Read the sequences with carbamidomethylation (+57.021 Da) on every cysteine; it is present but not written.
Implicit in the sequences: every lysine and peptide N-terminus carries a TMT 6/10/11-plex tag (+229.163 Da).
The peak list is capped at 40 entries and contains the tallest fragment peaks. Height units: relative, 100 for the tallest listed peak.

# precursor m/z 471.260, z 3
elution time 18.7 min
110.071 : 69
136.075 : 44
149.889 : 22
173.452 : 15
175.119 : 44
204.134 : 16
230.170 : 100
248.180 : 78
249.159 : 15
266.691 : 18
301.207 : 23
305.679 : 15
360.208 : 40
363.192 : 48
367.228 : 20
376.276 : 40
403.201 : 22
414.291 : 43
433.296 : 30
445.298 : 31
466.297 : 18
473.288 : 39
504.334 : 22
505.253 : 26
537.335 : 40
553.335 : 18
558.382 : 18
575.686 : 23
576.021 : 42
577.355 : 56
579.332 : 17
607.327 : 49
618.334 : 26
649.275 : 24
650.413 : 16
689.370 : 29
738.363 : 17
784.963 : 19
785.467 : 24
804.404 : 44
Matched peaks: y(1) +R = 175.119 | y(4) +GNG = 403.201 | y(6) +MD = 649.275 | b(1) +H = 367.228 | b(2) +V = 466.297 | b(3) +A = 537.335 | b(4) +I = 650.413 | imm(H) = 110.071 | intact tag = 230.170
Plausible peptides:
1) HVAIIMDGNGR | high
Mods: only the fixed ones
Matched intensity: 27%
From protein: Dehydrodolichyl diphosphate synthase 2 (At5g58770, Q56Y11)
Residues: 80-90
Organism: Arabidopsis thaliana

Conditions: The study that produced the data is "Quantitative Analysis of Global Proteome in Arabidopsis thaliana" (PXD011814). The biological material was derived from Arabidopsis thaliana. Recorded for this sample: material: seedling. Peptides were generated by digestion with trypsin. These are HCD spectra acquired on Q Exactive.